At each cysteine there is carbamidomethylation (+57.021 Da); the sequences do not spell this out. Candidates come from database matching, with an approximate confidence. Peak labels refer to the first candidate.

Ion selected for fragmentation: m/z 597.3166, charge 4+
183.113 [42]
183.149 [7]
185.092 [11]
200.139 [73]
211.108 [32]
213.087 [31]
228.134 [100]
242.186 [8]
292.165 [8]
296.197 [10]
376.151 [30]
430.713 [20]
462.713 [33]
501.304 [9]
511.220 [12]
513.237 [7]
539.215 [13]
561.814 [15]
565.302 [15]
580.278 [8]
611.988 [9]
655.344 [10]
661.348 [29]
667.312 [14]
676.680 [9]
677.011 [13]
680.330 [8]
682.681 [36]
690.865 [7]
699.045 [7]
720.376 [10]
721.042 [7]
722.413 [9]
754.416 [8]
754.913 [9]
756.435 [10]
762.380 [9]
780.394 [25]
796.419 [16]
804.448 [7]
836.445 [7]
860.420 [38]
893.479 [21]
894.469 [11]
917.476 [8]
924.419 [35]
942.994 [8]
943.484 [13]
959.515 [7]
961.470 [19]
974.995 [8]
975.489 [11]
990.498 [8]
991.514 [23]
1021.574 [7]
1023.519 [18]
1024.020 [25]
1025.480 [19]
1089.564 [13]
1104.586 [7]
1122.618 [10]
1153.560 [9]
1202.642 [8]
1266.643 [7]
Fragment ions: 185.092 -> internal-PD-CO, 200.139 -> a2, 211.108 -> b2-NH3, 213.087 -> internal-PD, 228.134 -> b2, 242.186 -> y2-H2O, 292.165 -> internal-YK, 376.151 -> internal-PDY, 430.713 -> y8-CH4SO^2+, 462.713 -> y8^2+, 501.304 -> y5-CH4SO, 513.237 -> y9^2+, 539.215 -> internal-PDYY, 565.302 -> y5, 611.988 -> y15^3+, 667.312 -> internal-PDYYK, 680.330 -> y6, 682.681 -> y17^3+, 720.376 -> y18^3+, 722.413 -> y13-CH4SO^2+, 754.416 -> y13^2+, 754.913 -> y13^2+ isotope, 780.394 -> internal-PDYYKI, 860.420 -> y8-CH4SO, 917.476 -> y15^2+, 924.419 -> y8, 942.994 -> y16-CH4SO^2+, 961.470 -> y9-CH4SO, 974.995 -> y16^2+, 975.489 -> y16^2+ isotope, 990.498 -> b8-NH3, 991.514 -> y17-CH4SO^2+, 1023.519 -> y17^2+, 1024.020 -> y17^2+ isotope, 1089.564 -> y10-CH4SO, 1153.560 -> y10, 1202.642 -> y11-CH4SO, 1266.643 -> y11
Candidate peptides: {"LNLPDYYKIIKTPM[+15.9949]DM[+15.9949]GTIK": "99%"}
Elemental formula: C108H176N24O32S2 | Calculated mass: 2385.2324 Da | Error: +2.1 ppm | Matched intensity: 70% | Cleavages seen: 11 of 19 | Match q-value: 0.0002 | Source protein: Bromodomain-containing protein 4 (BRD4, O60885) | Organism: Homo sapiens | Observed mass: 2385.237 Da | Order not fixed by the main ion series: L1-N2, K8-I9, P13-M14, M16-K20

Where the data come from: The sample was sourced from Homo sapiens. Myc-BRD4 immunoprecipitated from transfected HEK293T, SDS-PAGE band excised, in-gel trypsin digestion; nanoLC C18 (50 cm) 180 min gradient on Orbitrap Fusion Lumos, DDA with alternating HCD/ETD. Digestion enzyme: trypsin. Run on Orbitrap Fusion Lumos, fragmented with HCD.